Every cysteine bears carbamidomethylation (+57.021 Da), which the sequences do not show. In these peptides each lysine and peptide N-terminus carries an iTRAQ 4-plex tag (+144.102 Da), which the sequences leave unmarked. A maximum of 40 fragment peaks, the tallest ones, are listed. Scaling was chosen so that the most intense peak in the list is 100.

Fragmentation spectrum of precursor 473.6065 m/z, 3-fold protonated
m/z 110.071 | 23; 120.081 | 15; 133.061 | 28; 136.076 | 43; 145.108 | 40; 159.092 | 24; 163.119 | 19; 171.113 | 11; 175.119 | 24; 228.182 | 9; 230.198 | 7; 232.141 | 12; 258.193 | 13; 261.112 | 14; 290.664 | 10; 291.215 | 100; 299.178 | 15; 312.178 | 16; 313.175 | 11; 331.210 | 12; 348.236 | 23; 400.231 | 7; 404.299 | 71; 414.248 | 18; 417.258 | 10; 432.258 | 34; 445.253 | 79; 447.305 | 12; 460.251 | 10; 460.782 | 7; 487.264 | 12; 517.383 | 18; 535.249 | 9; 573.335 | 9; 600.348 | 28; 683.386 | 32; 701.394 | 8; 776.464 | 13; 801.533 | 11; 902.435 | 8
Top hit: SVNPTGSDILK
Estimated confidence: 0.99
Mods: only the fixed ones
Formula: C56[13C]6H107N15[15N]2O20
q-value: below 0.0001
Protein: Cysteine-rich secretory protein 2 (Crisp2, P16563)
Residues: 51-61
Neutral mass: 1417.798 Da
Stretches of unproven order: P4-T5, G6-D8
Marked peaks: 145.108 = intact tag | 232.141 = b1 | 291.215 = y1 | 331.210 = b2 | 404.299 = y2 | 417.258 = a3 | 445.253 = b3 | 517.383 = y3 | 776.464 = y6 | 902.435 = b8

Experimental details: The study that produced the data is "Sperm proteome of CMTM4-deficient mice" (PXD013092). The origin of the sample is Mus musculus. The sample: material: sperm; itraq mix: Cmtm4 knockout and wild type. Peptides were produced with trypsin as the protease. Spectra were acquired on Q Exactive.